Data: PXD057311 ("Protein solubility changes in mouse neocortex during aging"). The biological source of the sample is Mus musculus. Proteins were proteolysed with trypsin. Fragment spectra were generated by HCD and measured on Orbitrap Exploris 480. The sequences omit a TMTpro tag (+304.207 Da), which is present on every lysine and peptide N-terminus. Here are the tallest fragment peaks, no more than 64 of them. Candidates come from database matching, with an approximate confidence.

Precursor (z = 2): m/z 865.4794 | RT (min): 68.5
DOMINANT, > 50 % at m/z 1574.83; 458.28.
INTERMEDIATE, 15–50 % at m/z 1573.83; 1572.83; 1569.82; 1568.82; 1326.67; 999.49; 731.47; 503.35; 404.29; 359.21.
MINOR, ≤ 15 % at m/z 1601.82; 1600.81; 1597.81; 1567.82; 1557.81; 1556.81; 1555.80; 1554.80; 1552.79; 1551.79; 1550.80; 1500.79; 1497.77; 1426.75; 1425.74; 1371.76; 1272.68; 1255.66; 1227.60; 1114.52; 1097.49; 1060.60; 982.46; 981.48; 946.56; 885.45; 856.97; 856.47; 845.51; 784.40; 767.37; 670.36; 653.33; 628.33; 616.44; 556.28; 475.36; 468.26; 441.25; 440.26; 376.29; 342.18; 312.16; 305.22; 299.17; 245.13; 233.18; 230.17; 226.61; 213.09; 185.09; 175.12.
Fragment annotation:
175.12 y1 +R
359.21 y3 +PS
458.28 y4 +V
670.36 y6 +PD
784.40 y7 +N
885.45 y8 +T
999.49 y9 +N
1114.52 y10 +D
1227.60 y11 +I
1326.67 y12 +V
404.29 b1 +V
503.35 b2 +V
616.44 b3 +I
731.47 b4 +D
845.51 b5 +N
946.56 b6 +T
1060.60 b7 +N
1272.68 b9 +PD
1371.76 b10 +V
245.13 y2-NH3
342.18 y3-NH3
440.26 y4-H2O
441.25 y4-NH3
556.28 y5-NH3
653.33 y6-NH3
767.37 y7-NH3
981.48 y9-H2O
982.46 y9-NH3
1097.49 y10-NH3
1255.66 b9-NH3
376.29 a1
475.36 a2
856.47 precursor-H2O++
856.97 precursor-NH3++
185.09 internal PS
213.09 internal PD
312.16 internal PDV
305.22 intact tag
Call: VVIDNTNPDVPSR (almost certain, 99%)
Formula: C68[13C]7H125N19[15N]2O25; Error: +6.4 ppm; Explained intensity: 63%; Bonds covered: 10 of 12; Protein: Bifunctional polynucleotide phosphatase/kinase (Pnkp, Q9JLV6); Protein positions: 418-430; Protein's organism: Mus musculus; Measured neutral mass: 1728.944 Da; Residues the ladder does not order: P8-D9, P11-S12